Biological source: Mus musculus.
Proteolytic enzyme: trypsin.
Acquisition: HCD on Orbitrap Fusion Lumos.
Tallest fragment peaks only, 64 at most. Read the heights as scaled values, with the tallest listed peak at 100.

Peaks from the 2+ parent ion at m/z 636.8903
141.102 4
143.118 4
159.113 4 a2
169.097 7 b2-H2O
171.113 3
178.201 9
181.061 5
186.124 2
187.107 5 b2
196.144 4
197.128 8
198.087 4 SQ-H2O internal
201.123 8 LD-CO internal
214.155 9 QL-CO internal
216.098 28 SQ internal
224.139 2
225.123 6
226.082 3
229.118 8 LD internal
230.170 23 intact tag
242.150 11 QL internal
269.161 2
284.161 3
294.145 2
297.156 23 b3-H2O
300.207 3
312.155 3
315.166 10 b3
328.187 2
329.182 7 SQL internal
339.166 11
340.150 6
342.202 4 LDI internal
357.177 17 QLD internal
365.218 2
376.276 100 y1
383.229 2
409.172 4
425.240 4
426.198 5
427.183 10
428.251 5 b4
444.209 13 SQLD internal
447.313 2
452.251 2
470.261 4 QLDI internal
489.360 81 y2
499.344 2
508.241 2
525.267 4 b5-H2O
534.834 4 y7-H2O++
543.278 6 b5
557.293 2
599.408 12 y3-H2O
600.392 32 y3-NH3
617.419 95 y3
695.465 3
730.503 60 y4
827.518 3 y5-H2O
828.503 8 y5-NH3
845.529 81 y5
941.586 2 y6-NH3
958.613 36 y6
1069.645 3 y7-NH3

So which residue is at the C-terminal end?
Lysine, symbol K.

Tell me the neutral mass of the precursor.
1271.766 Da, found by subtracting 1.00728 from the m/z and multiplying the difference by 2.

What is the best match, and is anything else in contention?
VSQLDIQIK(+229.16), 99%

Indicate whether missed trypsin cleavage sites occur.
There are none.

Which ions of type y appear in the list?
y1, y2, y3, y4, y5 and y6.

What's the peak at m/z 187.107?
Ion b2 is the peak at m/z 187.107: the first 2 residues (VS), charge 1+.

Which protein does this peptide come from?
Early endosome antigen 1 (Eea1, Q8BL66), residues 637 to 645.